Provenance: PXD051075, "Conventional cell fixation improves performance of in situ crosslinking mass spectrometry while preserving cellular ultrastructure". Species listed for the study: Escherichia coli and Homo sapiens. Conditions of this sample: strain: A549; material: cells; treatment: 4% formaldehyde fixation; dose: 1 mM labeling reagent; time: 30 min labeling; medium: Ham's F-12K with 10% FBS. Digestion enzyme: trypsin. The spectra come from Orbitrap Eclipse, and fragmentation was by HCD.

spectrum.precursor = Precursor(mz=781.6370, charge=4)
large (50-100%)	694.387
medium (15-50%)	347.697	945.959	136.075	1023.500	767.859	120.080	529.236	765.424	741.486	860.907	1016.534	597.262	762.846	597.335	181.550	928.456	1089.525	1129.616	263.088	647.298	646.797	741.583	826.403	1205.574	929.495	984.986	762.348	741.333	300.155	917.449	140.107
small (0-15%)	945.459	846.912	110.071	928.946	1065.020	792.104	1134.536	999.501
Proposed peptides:
1. HQC[+57.0215]VK[+57.0215]LNDGHFMPVLGFGTYAPPEVPR: very low
2. H[+57.0215]QC[+57.0215]VKLNDGHFMPVLGFGTYAPPEVPR: very low
3. HQC[+57.0215]VKLNDGH[+57.0215]FMPVLGFGTYAPPEVPR: very low
Positional isomers that this scan does not fully resolve.
Neutral mass: 3122.519 Da
Fragment annotation for the first candidate: y5 (597.335) | y6 (694.387) | y6²⁺ (347.697) | y7 (765.424) | b12²⁺ (762.846) | b14²⁺ (860.907) | b15²⁺ (917.449) | b16²⁺ (945.959) | y18-NH3²⁺ (999.501) | b19-H2O²⁺ (1089.525) | immonium H (110.071) | immonium F (120.080) | immonium Y (136.075)